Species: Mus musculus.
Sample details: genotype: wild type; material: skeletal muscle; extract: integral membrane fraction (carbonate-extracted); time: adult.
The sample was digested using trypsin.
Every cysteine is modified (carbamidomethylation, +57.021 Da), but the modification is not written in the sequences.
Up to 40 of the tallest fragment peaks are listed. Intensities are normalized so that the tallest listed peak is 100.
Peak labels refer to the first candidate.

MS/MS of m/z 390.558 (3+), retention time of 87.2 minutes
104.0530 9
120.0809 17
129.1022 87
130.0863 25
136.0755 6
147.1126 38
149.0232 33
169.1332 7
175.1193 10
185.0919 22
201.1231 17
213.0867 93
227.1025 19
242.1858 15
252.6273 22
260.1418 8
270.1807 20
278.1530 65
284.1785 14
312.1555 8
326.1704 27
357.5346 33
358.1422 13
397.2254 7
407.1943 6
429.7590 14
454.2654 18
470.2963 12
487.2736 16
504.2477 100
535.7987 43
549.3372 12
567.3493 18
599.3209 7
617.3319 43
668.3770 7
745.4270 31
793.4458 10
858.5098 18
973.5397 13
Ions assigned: [(104.0530, "imm. M"), (129.1022, "y1-H2O"), (130.0863, "y1-NH3"), (147.1126, "y1"), (169.1332, "a2"), (185.0919, "PD-CO internal"), (213.0867, "PD internal"), (227.1025, "PE internal"), (242.1858, "IK internal"), (252.6273, "y4^2"), (260.1418, "y2-H2O"), (278.1530, "y2"), (312.1555, "b3"), (326.1704, "PDI internal"), (357.5346, "y9^3"), (358.1422, "PEM internal"), (407.1943, "y3"), (429.7590, "y7^2"), (454.2654, "PDIK internal"), (470.2963, "DIKL internal"), (487.2736, "y8^2"), (504.2477, "y4"), (535.7987, "y9^2"), (567.3493, "PDIKL internal"), (599.3209, "y5-H2O"), (617.3319, "y5"), (745.4270, "y6"), (858.5098, "y7"), (973.5397, "y8")]
Call: VPDIKLPEMK
Assignment confidence: 0.99
Alternatives: none in contention
PTMs: none
Elemental formula: C53H92N12O15S
Monoisotopic mass: 1168.6526 Da
Explained intensity: 84%
Bonds covered: 9 of 9
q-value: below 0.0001
From protein: Periaxin (Prx, O55103)
Residues: 666-675
Organism: Mus musculus
Residues the ladder does not order: none